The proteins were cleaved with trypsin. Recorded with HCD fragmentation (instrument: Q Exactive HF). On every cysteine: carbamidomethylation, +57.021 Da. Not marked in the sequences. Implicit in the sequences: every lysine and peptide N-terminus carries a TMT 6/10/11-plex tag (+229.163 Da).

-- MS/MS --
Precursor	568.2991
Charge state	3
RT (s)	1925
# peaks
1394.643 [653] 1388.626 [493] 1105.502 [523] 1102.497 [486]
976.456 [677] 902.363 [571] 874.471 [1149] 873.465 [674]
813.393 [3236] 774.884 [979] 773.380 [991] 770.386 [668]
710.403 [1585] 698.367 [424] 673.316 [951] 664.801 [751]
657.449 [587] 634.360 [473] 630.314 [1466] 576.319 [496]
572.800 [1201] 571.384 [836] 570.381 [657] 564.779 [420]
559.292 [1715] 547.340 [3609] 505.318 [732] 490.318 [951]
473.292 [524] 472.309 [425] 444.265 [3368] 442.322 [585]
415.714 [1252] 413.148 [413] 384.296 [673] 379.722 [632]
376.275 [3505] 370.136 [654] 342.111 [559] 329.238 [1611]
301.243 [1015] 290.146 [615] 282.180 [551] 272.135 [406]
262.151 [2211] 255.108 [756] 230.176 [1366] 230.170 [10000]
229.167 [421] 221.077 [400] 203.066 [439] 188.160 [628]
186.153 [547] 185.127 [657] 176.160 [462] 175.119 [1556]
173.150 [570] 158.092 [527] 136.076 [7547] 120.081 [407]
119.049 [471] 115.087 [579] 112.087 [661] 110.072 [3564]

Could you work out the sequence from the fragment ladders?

The precursor has m/z 568.2991 and charge 3+, which gives a neutral mass of 1701.875 Da.

y ions in order from the C-terminus, measured from water plus a proton (19.018):
y1 376.275: +357.257 = K(+229.16)
y2 490.318: +114.043 = N
y3 547.340: +57.022 = G
y4 710.403: +163.063 = Y
y5 873.465: +163.062 = Y
Spacing between the final y ion and MH+: 829.42 = a gap that this step does not resolve

b series, N-terminal end first, starting from the mass of a proton (1.007):
b1 329.238: +328.231 = V with the terminal +229.16
b2 444.265: +115.027 = D
b3 559.292: +115.027 = D

Between the cleavages of b 559.292 and y 873.465, by the precursor mass: 271.13 = possibly D + R (order not shown)

Together the steps give VDD<271.13>YYGNK, with each open stretch written as its mass.

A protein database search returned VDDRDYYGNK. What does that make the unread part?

RD accounts for the 271.13 gap (calc. 271.128).
Peptide mass: 1701.873 Da (calculated).

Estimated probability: 0.99
Peak identities:
ion	m/z
y1+	376.275
y2+	490.318
y3+	547.340
y4+	710.403
y5+	873.465
y7++	572.800
y8++	630.314
b1+	329.238
b2+	444.265
b3+	559.292
b5++	415.714
y2-H2O+	472.309
y2-NH3+	473.292
b4-NH3+	698.367
b5-NH3+	813.393
b6-NH3+	976.456
a1+	301.243
int(DR)	272.135
imm(R-NH3)	112.087
imm(Y)	136.076
tag ion	230.170